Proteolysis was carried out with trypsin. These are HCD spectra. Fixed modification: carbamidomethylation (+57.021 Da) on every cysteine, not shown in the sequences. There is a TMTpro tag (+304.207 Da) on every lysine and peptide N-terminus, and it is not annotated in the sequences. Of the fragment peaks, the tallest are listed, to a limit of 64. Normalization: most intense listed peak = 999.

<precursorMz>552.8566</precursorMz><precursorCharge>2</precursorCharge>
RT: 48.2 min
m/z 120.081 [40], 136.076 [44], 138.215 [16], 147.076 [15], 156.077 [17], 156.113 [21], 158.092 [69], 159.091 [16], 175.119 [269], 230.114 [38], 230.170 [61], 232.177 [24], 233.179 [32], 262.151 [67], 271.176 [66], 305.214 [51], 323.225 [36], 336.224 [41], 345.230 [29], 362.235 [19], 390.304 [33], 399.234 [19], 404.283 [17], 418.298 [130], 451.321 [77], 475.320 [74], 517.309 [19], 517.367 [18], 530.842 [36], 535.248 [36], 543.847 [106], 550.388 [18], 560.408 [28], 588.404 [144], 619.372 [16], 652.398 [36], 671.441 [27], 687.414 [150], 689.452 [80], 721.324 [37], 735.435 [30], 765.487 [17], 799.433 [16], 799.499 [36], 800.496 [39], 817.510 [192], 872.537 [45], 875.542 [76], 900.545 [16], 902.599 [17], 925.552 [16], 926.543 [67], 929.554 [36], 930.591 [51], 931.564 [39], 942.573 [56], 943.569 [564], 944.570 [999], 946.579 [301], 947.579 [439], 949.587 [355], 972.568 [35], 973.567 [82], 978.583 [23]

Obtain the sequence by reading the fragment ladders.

Precursor record: m/z 552.8566 | charge 2+ | neutral mass 1103.699 Da.

Start at 19.018 (water plus a proton) and follow the y series from the C-terminus:
y1 175.119: +156.101 = R
y 517.309: +342.190 = a gap consistent with R + W
y 687.414: +170.105 = a gap consistent with A + V, or G + L/I
Remainder from the last y ion to MH+: 417.29 = L/I with the terminal +304.21

b ions: N-terminus first, starting mass one proton (1.007):
b1 418.298: +417.291 = L/I with the terminal +304.21
b2 475.320: +57.022 = G
b3 588.404: +113.084 = L/I
b4 689.452: +101.048 = T
b5 817.510: +128.058 = Q
b6 930.591: +113.081 = L/I
Gap between the last b ion and the whole peptide (MH+, less water): 156.10 = R

LGITQLR is the matched peptide, and its calculated mass is 1103.699 Da. The mass differences alone cannot distinguish L from I.

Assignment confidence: secure, 98%
What each peak is:
y1-NH3: 158.092
y1: 175.119
y2-NH3: 271.176
cleaved tag: 305.214
a1: 390.304
y3-NH3: 399.234
b1: 418.298
b2: 475.320
y4: 517.309
p-H2O++: 543.847
a3: 560.408
b3: 588.404
b4-H2O: 671.441
y6: 687.414
b4: 689.452
b5-H2O: 799.499
b5: 817.510
a6: 902.599
b6: 930.591